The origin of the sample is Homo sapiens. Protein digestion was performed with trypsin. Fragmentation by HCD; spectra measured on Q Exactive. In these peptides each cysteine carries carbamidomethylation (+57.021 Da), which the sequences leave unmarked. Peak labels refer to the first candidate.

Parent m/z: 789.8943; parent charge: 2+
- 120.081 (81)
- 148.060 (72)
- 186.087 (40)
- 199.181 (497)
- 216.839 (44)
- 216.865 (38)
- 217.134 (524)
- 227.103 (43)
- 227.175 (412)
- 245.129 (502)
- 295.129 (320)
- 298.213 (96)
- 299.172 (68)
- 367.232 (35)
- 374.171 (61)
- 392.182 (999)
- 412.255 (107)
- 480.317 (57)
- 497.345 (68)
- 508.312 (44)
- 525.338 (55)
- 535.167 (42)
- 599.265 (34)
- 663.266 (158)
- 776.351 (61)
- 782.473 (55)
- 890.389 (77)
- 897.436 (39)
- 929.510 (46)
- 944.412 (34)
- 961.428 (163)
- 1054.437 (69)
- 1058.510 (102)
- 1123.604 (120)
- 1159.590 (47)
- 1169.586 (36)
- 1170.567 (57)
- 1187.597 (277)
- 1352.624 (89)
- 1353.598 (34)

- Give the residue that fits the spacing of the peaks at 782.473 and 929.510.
  Peak-to-peak difference 147.037; matches methionine (M) with oxidation, residue mass 147.035.

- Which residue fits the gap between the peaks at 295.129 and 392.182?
  The gap is 97.053, which matches proline (P), residue mass 97.053.

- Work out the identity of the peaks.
  148.060 (y1); 295.129 (y2); 392.182 (y3); 1054.437 (y8); 227.175 (b2); 298.213 (b3); 412.255 (b4); 525.338 (b5); 782.473 (b7); 929.510 (b8); 1187.597 (b10); 374.171 (y3-H2O); 508.312 (b5-NH3); 1123.604 (b10-CH4SO); 1169.586 (b10-H2O); 1170.567 (b10-NH3); 199.181 (a2); 497.345 (a5); 186.087 (AN internal); 217.134 (PF-CO internal); 227.103 (EP internal); 245.129 (PF internal); 299.172 (LAN internal); 535.167 (EM[+15.9949]EE internal); 120.081 (imm(F))

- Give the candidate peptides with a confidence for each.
  1. LLANLKEM[+15.9949]EEPFE (near certain, 99%)

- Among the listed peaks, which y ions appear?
  y1, y2, y3 and y8.